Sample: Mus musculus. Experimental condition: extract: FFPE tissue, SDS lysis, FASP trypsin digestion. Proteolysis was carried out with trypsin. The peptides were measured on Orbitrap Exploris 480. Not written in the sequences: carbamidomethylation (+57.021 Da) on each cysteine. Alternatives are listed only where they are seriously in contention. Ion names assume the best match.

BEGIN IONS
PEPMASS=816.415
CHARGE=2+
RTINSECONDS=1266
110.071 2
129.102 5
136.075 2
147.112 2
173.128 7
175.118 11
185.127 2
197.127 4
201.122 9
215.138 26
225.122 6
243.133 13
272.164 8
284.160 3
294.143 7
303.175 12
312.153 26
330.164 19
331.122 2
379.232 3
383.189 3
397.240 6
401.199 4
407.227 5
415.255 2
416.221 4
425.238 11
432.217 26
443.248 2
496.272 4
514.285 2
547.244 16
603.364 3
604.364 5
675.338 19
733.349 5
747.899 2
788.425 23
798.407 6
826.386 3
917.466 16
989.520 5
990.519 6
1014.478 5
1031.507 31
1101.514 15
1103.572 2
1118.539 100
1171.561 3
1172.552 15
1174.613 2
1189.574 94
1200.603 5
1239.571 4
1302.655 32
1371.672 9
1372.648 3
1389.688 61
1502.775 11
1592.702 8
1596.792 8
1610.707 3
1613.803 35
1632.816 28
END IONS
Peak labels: {"175.118": "y1 +R", "303.175": "y3 +GA", "432.217": "y4 +E", "547.244": "y5 +D", "675.338": "y6 +K", "788.425": "y7 +L", "917.466": "y8 +E", "1031.507": "y9 +N", "1118.539": "y10 +S", "1189.574": "y11 +A", "1302.655": "y12 +L", "1389.688": "y13 +S", "1502.775": "y14 +L", "243.133": "b2 +EL", "330.164": "b3 +S", "443.248": "b4 +L", "514.285": "b5 +A", "1200.603": "b11", "1014.478": "y9-17", "1101.514": "y10-17", "1171.561": "y11-18", "1172.552": "y11-17", "1371.672": "y13-18", "225.122": "b2-18", "312.153": "b3-18", "425.238": "b4-18", "496.272": "b5-18", "826.386": "b8-18", "215.138": "a2", "415.255": "a4", "173.128": "internal-LS-28", "185.127": "internal-LA", "201.122": "internal-LS", "331.122": "internal-SNE"}
What it could be:
1) ELSLASNELKDEGAR | 0.99
Modifications: none
Monoisotopic mass: 1630.8162 Da
Matched intensity: 78%
Bond coverage: 13 of 14
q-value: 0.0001
Protein match: Ribonuclease inhibitor (Rnh1, Q91VI7)
Position in protein: 283-297
Measured neutral mass: 1630.815 Da